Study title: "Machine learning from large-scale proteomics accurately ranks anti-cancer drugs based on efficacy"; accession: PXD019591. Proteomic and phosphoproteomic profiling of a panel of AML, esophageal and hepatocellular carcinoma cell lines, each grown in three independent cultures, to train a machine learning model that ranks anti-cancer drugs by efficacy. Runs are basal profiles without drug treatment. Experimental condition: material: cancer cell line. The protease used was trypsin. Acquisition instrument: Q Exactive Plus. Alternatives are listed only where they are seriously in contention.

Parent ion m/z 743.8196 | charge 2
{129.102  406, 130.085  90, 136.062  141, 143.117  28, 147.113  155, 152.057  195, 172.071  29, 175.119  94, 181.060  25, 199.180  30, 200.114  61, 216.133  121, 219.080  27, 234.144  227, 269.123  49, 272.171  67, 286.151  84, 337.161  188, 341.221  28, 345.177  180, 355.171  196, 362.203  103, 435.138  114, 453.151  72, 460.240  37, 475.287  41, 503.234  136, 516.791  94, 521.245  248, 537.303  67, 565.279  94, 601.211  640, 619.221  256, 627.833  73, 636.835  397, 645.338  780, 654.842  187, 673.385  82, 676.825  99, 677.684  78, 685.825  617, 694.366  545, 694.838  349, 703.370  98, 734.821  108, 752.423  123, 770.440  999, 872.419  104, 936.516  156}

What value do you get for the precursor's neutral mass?
1485.625 Da, the result of (m/z minus 1.00728) times 2.

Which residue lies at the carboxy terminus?
Lysine, symbol K.

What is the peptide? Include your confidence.
ERS[+79.9663]PS[+79.9663]PPTIQSK, 0.99

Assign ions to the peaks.
y1 = 147.113, y2 = 234.144, y3 = 362.203, y4 = 475.287, y6 = 673.385, y7 = 770.440, b2 = 286.151, b3 = 453.151, y1-H2O = 129.102, y1-NH3 = 130.085, y2-H2O = 216.133, y3-NH3 = 345.177, y7-H2O = 752.423, y9-H3PO4 = 936.516, b2-NH3 = 269.123, b3-H3PO4 = 355.171, b3-H2O = 435.138, b5-H3PO4 = 619.221, precursor-H3PO4²⁺ = 694.838, precursor-H2O²⁺ = 734.821, int PPTIQ = 537.303

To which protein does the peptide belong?
Genetic suppressor element 1 (GSE1, Q14687), residues 824 to 835.

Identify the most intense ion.
m/z 770.440 = y7; the last 7 residues (PPTIQSK), charge 1+.

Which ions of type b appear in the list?
b2 and b3.

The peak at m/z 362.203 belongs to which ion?
The peak at m/z 362.203 comes from y3, that is, the last 3 residues (QSK), charge 1+.